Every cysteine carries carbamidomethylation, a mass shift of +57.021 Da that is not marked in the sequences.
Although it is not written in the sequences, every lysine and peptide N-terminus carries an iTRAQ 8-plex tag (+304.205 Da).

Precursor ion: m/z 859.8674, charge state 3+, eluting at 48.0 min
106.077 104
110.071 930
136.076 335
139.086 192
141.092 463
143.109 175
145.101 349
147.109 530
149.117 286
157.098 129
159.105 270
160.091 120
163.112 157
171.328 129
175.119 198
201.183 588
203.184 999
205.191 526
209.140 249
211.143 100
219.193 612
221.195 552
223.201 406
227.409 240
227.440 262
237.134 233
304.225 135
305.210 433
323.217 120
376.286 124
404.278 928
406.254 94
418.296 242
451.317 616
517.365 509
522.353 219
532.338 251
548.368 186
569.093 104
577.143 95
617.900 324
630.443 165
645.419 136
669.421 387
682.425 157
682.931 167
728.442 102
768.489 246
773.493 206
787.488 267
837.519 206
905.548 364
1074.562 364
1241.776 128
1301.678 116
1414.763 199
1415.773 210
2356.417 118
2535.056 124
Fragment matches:
110.071 immonium H
305.210 cleaved tag
376.286 a1+
404.278 b1+
451.317 y1+
517.365 b2+
522.353 y2+
617.900 b6++
630.443 b3+
669.421 y3+
682.425 b7++
682.931 b7++ M+1
768.489 y4+
787.488 b9++
905.548 y5+
Call: VLLGKDEPLVHVFAK
Probability: 99%
Modified residues: only the fixed ones; Theoretical neutral mass: 2576.5822 Da; Error: -0.7 ppm; Share of listed intensity explained: 34%; Cleavages seen: 11 of 14; Order taken from the database: G4-D6, P8-L9

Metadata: The analysed material came from Capra hircus. Sample conditions: strain: Anhui white goat; material: ovary; itraq mix: prepubertal and pubertal ovaries. Protease: trypsin. Mass spectrometer: Q Exactive HF.